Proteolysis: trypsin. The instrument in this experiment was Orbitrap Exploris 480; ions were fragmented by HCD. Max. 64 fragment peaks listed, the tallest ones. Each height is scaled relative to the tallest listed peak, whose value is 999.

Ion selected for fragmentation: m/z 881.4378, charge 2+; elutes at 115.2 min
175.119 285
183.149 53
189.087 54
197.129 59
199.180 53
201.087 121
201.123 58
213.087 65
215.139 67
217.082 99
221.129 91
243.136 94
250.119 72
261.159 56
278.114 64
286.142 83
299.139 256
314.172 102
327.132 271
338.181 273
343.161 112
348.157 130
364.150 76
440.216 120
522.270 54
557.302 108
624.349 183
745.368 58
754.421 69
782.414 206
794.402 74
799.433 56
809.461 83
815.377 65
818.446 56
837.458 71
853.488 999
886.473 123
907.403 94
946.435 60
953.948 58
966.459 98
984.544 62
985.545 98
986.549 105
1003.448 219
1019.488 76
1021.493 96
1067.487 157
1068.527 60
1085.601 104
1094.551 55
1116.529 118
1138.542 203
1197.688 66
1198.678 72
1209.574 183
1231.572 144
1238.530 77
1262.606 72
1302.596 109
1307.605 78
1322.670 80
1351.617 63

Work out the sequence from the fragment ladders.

Since the precursor at m/z 881.4378 has charge 2+, its neutral mass is 1760.861 Da.

y series, C-terminal end first, starting from the mass of water plus a proton (19.018):
y1 175.119: +156.101 = R
y2 338.181: +163.062 = Y
y? 794.402: +456.221 = residues left unassigned
y? 966.459: +172.057 = a gap that may be D + G (this step gives no order)
y? 1067.487: +101.028 = T
y? 1138.542: +71.055 = A
y? 1209.574: +71.032 = A
y? 1322.670: +113.096 = L/I
From the last y ion to the intact peptide (MH+): 439.20 = residues left unassigned

b ladder from the N-terminus, baseline proton = 1.007:
b2 327.132: +326.125 = tentatively Y + Y
b3 440.216: +113.084 = L/I
b5 624.349: +184.133 = a gap that may be A + L/I (this step gives no order)

Reading, N- to C-terminus: <gap 326.125>LLAAT<gap 172.057><gap 456.221>YR (unresolved stretches are given as masses). Each L may be isoleucine.

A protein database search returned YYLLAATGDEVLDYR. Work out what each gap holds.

Gap 326.125 -> YY (326.127)
Gap 172.057 -> GD (172.048)
Gap 456.221 -> EVLD (456.222)
Its calculated mass is 1760.862 Da, and the precursor gives 1760.861.

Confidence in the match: firm
Annotation:
ion	m/z
y1	175.119
a2	299.139
b2	327.132
y2	338.181
b3	440.216
b5	624.349
y6	794.402
y8	966.459
y9	1067.487
y10	1138.542
y11	1209.574
y12	1322.670